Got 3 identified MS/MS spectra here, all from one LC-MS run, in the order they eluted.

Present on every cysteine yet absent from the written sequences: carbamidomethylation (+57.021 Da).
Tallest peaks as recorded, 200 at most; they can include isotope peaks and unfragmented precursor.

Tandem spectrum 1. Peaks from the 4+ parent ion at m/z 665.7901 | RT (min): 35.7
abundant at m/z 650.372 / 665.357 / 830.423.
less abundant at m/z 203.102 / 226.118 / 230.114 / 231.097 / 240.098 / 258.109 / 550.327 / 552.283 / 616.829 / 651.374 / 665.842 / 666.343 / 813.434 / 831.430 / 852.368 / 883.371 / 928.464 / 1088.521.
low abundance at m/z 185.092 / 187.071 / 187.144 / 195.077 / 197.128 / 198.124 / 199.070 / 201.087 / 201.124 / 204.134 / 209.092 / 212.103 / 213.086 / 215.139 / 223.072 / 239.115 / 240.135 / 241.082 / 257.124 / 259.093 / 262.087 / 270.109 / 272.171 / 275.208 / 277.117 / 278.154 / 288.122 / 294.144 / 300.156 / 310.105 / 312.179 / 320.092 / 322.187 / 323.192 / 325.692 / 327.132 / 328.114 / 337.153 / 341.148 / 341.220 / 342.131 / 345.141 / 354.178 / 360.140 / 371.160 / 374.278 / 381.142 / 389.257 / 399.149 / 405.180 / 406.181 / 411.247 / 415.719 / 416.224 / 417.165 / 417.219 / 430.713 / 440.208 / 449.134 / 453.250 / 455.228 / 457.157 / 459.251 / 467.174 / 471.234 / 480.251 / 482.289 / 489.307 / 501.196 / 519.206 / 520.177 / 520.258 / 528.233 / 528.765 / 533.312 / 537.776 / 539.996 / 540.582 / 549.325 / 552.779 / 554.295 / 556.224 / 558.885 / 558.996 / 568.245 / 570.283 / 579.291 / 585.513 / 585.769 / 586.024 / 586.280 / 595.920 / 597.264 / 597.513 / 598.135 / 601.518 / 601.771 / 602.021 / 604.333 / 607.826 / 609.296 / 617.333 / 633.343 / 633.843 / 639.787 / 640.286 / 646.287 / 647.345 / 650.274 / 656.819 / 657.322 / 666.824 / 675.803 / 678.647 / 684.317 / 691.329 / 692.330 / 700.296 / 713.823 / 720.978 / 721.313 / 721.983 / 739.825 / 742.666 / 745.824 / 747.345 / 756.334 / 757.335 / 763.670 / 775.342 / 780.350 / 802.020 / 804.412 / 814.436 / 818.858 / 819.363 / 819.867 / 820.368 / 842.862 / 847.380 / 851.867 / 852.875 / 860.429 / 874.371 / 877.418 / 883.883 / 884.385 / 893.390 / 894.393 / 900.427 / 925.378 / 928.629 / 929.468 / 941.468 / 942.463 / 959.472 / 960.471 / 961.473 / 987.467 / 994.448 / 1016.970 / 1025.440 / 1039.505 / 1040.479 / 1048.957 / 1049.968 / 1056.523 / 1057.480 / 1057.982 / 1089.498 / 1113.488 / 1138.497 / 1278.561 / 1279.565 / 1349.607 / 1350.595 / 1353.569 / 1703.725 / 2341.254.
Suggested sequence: EQPQQTVM(+15.99)PDHSQSASHM(+15.99)ETTMK - highly likely, 90%
Intensity explained: 14%
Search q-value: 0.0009
Protein match: THO complex subunit 5 homolog (Thoc5, Q8BKT7)
Location: 455-477
Ion assignments: 230.114 a2 | 240.098 b2-H2O | 241.082 b2-NH3 | 258.109 b2 | 278.154 y2 | 337.153 b3-H2O | 480.251 y4 | 568.245 y15+++ | 601.518 y21++++ | 601.771 y21++++ isotope | 602.021 y21++++ 2nd isotope | 609.296 y5 | 650.274 y17+++ | 692.330 y6-CH4SO | 713.823 y13-CH4SO++ | 745.824 y13++ | 756.334 y6 | 757.335 y6 isotope | 819.867 y15-CH4SO++ | 820.368 y15-CH4SO++ isotope | 842.862 y15-H2O++ | 851.867 y15++ | 852.368 y15++ isotope | 852.875 y15++ 2nd isotope | 893.390 y7 | 894.393 y7 isotope | 925.378 y16++ | 987.467 y9-CH4SO | 1025.440 y18++ | 1138.497 y10 | 1353.569 y12
Probable co-eluting peptide: SSTQDYPAAVHR (2+, m/z 666.32): 312.179 y2 | 411.247 y3 | 482.289 y4 | 519.206 b5 | 650.372 y6 | 813.434 y7 | 928.464 y8 | 1056.523 y9

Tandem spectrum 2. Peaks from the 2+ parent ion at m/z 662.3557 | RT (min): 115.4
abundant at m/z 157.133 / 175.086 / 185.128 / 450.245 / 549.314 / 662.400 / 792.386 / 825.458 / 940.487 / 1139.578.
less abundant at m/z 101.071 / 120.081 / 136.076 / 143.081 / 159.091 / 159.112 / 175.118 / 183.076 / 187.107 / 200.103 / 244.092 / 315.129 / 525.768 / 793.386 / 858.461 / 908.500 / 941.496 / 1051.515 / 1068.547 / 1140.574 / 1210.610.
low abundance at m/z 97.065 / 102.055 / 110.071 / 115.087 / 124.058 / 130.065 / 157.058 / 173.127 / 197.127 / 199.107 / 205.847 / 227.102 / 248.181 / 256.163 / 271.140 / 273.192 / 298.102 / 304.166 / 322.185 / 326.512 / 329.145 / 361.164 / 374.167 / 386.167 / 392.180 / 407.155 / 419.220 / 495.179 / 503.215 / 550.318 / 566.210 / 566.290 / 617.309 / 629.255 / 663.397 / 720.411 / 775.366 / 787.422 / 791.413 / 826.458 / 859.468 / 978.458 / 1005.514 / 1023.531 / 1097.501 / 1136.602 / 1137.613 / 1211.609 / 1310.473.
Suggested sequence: IAAQDYIVGAFR - almost certain, 99%
Intensity explained: 62%
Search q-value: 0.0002
Protein match: Twinkle mtDNA helicase (Twnk, Q8CIW5)
Location: 533-544
Ion assignments: 101.071 imm(Q) | 115.087 int(AA-CO) | 120.081 imm(F) | 136.076 imm(Y) | 143.081 int(AA) | 157.133 a2 | 175.118 y1 | 185.128 b2 | 200.103 int(AQ) | 244.092 int(QD) | 256.163 b3 | 271.140 int(AAQ) | 315.129 int(AQD) | 322.185 y2 | 386.167 int(AAQD) | 392.180 int(DYI) | 407.155 int(QDY) | 450.245 y4 | 525.768 y9-H2O++ | 549.314 y5 | 550.318 y5 isotope | 825.458 y7 | 826.458 y7 isotope | 940.487 y8 | 941.496 y8 isotope | 1051.515 y9-NH3 | 1068.547 y9 | 1139.578 y10 | 1140.574 y10 isotope | 1210.610 y11 | 1211.609 y11 isotope

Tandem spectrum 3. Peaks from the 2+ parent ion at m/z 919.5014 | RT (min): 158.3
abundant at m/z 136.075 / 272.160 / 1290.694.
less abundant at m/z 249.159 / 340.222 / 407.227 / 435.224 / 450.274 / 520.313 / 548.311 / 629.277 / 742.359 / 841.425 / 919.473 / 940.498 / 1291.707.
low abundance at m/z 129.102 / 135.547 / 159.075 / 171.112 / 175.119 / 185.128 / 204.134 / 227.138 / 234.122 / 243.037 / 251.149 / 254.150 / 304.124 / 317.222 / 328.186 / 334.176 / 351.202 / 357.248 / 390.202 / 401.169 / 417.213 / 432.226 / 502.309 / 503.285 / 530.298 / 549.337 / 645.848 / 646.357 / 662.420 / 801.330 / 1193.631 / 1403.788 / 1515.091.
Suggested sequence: TGLYLPTSDIDLVVFGK - almost certain, 99%
Intensity explained: 71%
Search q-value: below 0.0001
Ion assignments: 129.102 y1-H2O | 136.075 imm(Y) | 159.075 b2 | 171.112 int(GL) | 204.134 y2 | 254.150 b3-H2O | 272.160 b3 | 328.186 int(DLV) | 334.176 y3-NH3 | 351.202 y3 | 401.169 int(PTSD) | 407.227 a4 | 417.213 b4-H2O | 435.224 b4 | 450.274 y4 | 503.285 y9++ | 520.313 a5 | 530.298 b5-H2O | 548.311 b5 | 549.337 y5 | 629.277 int(PTSDID) | 645.848 y12++ | 662.420 y6 | 1193.631 y11 | 1290.694 y12 | 1291.707 y12 isotope | 1403.788 y13

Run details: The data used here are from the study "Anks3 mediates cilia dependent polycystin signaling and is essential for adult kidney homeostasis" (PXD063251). The sample is from Mus musculus. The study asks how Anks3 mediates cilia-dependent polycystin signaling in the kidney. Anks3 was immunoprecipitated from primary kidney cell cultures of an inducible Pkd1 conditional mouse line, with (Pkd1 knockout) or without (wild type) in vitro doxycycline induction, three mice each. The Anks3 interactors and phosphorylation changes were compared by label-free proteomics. Sample conditions: strain: Pkd1 flox/flox; Pax8rtTA; TetOCre; material: primary kidney cell culture; extract: anti-Anks3 immunoprecipitate, 75 kDa gel band. Cleaved with trypsin. Spectra were acquired on Q Exactive Plus.